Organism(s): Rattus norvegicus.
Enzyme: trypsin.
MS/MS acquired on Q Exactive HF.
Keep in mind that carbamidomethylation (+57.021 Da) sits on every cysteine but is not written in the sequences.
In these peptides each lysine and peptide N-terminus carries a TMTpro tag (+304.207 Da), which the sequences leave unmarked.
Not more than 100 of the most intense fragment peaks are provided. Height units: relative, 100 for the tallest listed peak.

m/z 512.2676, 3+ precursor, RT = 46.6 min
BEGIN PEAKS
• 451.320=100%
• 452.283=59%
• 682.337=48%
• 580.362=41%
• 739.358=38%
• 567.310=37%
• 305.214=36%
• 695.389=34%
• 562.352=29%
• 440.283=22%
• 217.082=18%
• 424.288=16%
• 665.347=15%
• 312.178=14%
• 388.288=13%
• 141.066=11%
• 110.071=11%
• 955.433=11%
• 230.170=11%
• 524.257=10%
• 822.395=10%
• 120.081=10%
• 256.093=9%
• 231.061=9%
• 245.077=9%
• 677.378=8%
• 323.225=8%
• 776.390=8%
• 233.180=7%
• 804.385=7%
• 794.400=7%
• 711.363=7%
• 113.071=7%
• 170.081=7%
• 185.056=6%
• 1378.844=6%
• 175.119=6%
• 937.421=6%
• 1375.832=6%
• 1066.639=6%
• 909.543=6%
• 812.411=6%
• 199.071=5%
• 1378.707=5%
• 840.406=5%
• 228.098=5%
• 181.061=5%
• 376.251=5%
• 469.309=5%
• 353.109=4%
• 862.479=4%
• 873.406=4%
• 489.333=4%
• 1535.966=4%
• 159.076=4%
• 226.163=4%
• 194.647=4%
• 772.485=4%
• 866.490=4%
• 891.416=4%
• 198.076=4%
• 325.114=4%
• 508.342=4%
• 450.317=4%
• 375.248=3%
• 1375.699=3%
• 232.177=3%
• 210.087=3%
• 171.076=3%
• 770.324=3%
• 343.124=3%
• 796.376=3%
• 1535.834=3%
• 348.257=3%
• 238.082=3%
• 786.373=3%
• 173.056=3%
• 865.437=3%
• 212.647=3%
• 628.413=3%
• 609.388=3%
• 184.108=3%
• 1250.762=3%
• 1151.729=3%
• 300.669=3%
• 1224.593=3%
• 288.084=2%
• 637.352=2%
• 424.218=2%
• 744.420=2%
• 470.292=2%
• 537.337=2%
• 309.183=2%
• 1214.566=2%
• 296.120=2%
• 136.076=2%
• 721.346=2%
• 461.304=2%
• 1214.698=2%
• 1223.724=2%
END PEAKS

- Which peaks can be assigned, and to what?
  F immonium = 120.08; internal-GT-H2O = 141.07; internal-GT = 159.08; internal-DG = 173.06; internal-TD-H2O = 199.07; internal-TD = 217.08; y1^2 = 226.16; internal-N(deam)D = 231.06; internal-DE = 245.08; internal-N(deam)DG = 288.08; cleaved tag = 305.21; a1 = 424.29; y1 = 451.32; b1 = 452.28; y2-H2O = 562.35; b2 = 567.31; y2 = 580.36; y3-H2O = 677.38; b3 = 682.34; y3 = 695.39; a4 = 711.36; b4-H2O = 721.35; b4 = 739.36; a5 = 812.41; b5-H2O = 822.40; b5 = 840.41; b6-H2O = 937.42; b6 = 955.43

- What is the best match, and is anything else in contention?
  FN(deam)DGTDEK
Match confidence: 99%